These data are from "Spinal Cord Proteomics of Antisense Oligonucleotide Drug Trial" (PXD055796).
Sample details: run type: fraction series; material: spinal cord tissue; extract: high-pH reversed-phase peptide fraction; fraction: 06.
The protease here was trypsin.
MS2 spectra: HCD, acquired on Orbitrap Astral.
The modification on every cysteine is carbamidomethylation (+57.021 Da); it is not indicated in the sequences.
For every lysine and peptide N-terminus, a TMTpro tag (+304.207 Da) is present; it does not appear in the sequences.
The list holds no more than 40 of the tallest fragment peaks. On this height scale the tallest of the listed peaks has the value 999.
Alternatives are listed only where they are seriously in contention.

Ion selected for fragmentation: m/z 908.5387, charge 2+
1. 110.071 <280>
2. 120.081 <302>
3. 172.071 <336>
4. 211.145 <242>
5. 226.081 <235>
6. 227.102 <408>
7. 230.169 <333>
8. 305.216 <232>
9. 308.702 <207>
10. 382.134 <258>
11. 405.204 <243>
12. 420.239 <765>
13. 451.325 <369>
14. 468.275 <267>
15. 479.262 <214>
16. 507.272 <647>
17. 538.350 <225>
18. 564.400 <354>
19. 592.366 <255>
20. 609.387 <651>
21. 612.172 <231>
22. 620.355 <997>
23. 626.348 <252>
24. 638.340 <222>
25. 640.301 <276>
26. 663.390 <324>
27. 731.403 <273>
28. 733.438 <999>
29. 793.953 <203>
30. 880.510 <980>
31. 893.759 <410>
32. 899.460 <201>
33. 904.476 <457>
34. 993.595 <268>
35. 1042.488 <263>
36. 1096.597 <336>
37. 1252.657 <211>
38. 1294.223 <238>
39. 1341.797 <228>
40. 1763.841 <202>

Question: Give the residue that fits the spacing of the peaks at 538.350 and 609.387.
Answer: Between the peaks lies a gap of 71.037, matching alanine (A), for which the residue mass is 71.037.

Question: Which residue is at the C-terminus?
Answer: K, lysine.

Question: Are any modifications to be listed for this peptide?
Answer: The answer is no.

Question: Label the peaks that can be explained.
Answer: y2 at 538.350 | y3 at 609.387 | b1 at 420.239 | b2 at 507.272 | b3 at 620.355 | b4 at 733.438 | b5 at 880.510 | b6 at 993.595 | a3 at 592.366 | imm. F at 120.081 | tag ion at 305.216

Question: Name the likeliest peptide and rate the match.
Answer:
1. DSLIFLVDASK (secure)

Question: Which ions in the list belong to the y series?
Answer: y2 and y3.

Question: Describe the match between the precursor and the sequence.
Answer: The mass error is -0.6 ppm, as the calculated m/z is 908.5392.

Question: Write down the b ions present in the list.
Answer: b1, b2, b3, b4, b5 and b6.

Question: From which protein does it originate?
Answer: X-ray repair cross-complementing protein 6 (XRCC6, P12956), residues 36 to 46.